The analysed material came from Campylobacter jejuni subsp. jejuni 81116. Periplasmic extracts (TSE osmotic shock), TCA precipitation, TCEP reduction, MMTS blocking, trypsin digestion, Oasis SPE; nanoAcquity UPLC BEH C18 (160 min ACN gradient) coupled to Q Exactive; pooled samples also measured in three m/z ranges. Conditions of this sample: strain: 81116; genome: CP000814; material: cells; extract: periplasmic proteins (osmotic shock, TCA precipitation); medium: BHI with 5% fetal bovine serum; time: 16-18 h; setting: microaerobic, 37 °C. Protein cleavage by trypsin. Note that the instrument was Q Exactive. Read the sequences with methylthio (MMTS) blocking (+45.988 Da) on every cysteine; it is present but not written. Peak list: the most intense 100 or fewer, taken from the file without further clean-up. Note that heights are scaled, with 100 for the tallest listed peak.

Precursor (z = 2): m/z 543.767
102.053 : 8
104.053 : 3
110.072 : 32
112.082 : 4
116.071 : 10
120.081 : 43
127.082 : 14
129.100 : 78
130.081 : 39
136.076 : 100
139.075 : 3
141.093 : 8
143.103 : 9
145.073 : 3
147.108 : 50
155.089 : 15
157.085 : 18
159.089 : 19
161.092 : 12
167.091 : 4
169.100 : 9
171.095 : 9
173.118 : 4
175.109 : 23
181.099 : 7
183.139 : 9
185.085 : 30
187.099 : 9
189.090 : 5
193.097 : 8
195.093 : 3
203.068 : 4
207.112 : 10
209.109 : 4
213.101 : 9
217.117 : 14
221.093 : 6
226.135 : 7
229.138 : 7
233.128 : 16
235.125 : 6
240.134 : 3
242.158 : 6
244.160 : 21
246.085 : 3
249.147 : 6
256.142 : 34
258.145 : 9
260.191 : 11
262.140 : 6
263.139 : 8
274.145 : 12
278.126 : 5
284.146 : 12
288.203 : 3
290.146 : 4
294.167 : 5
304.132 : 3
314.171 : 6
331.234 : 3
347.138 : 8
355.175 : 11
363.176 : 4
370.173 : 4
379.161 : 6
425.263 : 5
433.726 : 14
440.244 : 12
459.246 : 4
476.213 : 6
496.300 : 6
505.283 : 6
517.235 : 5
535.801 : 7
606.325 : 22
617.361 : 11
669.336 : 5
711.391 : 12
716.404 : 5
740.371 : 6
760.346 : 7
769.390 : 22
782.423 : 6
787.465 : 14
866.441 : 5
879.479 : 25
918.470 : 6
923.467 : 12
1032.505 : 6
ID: YGPYTNMIK - near certain
Modifications: none; Theoretical neutral mass: 1085.5216 Da; Intensity explained: 19%; Precursor neutral mass: 1085.519 Da; Order not shown by the fragments: N6-K9
Annotated peaks: imm. Y 136.076; y6 769.390; y5 606.325; y7^2 433.726; y8 923.467; a2 193.097; y4 505.283; b2 221.093; y7 866.441; a3 290.146; imm. M 104.053